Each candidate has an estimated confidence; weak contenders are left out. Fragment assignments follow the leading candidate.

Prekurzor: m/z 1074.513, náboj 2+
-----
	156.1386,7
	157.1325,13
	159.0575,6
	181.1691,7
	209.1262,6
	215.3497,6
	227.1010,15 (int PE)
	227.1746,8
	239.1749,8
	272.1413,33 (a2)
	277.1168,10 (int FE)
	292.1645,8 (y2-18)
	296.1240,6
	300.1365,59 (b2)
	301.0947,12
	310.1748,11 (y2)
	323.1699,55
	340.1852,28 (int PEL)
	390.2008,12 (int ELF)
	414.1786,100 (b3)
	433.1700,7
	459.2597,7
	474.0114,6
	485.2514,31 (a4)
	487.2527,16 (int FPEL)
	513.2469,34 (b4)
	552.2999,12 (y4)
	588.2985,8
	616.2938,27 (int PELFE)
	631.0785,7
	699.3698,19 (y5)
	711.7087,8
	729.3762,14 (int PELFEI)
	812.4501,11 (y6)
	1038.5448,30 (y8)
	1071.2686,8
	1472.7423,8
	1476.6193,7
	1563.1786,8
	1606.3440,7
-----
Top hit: (+26.02)-LC(+57.02)NVYGETFPELFEIYK
Confidence: highly likely
PTMs: an acetaldehyde adduct on the N-terminus and carbamidomethylation on C2
Share of listed intensity explained: 69%
Cleavages seen: 8 of 16
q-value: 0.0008
Source protein: Hemerythrin HHE cation binding domain protein (Fjoh_4057, A5FCK3)
Location: 104-120
Taxon: Flavobacterium johnsoniae

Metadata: Sampled organism(s): Flavobacterium johnsoniae UW101. Experimental condition: strain: UW101; material: soluble fraction; extract: SDS-PAGE gel bands, trypsin digest. Digest: trypsin. Instrument: Orbitrap Fusion Lumos.